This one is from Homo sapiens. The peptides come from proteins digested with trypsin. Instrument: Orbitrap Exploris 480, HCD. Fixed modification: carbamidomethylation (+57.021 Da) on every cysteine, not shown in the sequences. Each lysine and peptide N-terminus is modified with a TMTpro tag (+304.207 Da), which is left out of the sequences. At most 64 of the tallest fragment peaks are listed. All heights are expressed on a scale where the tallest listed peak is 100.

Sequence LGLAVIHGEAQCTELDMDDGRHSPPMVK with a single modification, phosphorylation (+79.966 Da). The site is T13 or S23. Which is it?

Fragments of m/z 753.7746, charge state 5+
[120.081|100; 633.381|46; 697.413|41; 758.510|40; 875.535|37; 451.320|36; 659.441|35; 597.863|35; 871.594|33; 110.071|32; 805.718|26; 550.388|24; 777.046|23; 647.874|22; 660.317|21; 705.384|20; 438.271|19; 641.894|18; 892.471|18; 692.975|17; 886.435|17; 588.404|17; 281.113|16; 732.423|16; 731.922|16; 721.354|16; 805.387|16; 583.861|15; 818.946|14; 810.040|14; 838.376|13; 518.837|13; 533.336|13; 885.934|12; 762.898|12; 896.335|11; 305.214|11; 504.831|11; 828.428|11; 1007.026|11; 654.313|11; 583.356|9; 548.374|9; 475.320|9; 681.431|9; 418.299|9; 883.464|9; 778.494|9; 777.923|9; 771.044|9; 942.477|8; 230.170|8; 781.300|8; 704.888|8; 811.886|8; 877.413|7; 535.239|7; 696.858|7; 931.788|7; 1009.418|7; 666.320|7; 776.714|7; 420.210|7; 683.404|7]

The ion evidence from y11++ at 811.886, y12++ at 877.413 and b14++ at 892.471 matches a modified S23 and not a modification on T13. The modification sits at S23, so the peptide is LGLAVIHGEAQCTELDMDDGRHS(ph)PPMVK.

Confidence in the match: confident
Ion assignments: {"110.071": "immonium H", "305.214": "whole tag", "418.299": "b1", "438.271": "y5++", "451.320": "y1", "475.320": "b2", "504.831": "b7++", "533.336": "b8++", "550.388": "y2", "588.404": "b3", "597.863": "b9++", "633.381": "b10++", "647.874": "y9-H3PO4++", "659.441": "b4", "681.431": "y3", "696.858": "y9++", "697.413": "b11++", "705.384": "y10-H3PO4++", "758.510": "b5", "762.898": "y11-H3PO4++", "811.886": "y11++", "818.946": "b13-H2O++", "828.428": "y12-H3PO4++", "871.594": "b6", "875.535": "y5", "877.413": "y12++", "883.464": "b14-H2O++", "885.934": "y13-H3PO4++", "886.435": "y13-H3PO4++ iso1", "892.471": "b14++", "942.477": "y14-H3PO4++"}